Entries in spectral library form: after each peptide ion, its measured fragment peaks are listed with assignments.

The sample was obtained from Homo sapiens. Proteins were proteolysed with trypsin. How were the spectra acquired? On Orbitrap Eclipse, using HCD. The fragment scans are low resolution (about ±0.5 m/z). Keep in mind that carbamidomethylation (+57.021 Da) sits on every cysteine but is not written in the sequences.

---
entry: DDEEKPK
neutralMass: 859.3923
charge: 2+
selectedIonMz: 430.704
mz_values: [84.07, 87.97, 102.10, 129.06, 147.15, 159.04, 184.98, 203.10, 226.12, 231.04, 236.94, 242.55, 244.08, 245.14, 250.88, 258.33, 259.40, 262.89, 278.93, 303.30, 306.65, 330.48, 347.27, 366.97, 372.29, 373.13, 383.05, 399.13, 400.03, 412.80, 421.84, 443.18, 461.23, 462.15, 501.17, 517.08, 612.29, 630.26, 631.31, 745.52]
intensity_values: [48, 63, 38, 85, 31, 15, 54, 45, 22, 42, 16, 15, 100, 18, 35, 18, 34, 12, 14, 14, 19, 17, 13, 15, 31, 37, 18, 13, 15, 15, 20, 13, 25, 14, 64, 18, 28, 23, 34, 18]
ion: [null, "a1", null, "y1-H2O", "y1", null, null, "a2", "y2-H2O", "b2", null, null, "y2", null, null, null, null, null, null, null, null, null, null, null, "y3", "y6^2+", null, null, null, null, "p-H2O^2+", null, null, null, "y4", null, "y5-H2O", "y5", null, "y6"]
Match confidence: 99%

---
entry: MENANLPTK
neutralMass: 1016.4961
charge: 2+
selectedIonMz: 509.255
mz_values: [84.03, 86.02, 103.98, 110.08, 129.07, 147.04, 175.18, 182.13, 183.01, 187.03, 188.07, 200.11, 210.13, 215.06, 233.13, 257.00, 261.12, 345.19, 408.95, 458.26, 490.48, 500.84, 501.69, 506.35, 570.48, 572.43, 605.30, 643.42, 649.39, 692.36, 733.36, 757.46, 758.37, 788.52, 791.43, 868.45, 869.43, 886.47, 887.61, 890.66]
intensity_values: [15, 18, 74, 25, 18, 29, 15, 18, 14, 18, 37, 19, 18, 14, 86, 13, 39, 74, 12, 28, 12, 67, 13, 18, 15, 19, 21, 34, 18, 36, 12, 100, 66, 12, 64, 22, 13, 31, 14, 12]
ion: [null, "immonium L/I", null, null, "y1-H2O", "y1", null, null, null, null, null, null, null, null, "a2", null, "b2", "y3", null, "y4", null, null, null, null, null, "y5", null, "y6", null, null, null, "y7", null, null, null, "y8-H2O", null, "y8", "y8 isotope", null]
Match confidence: 99%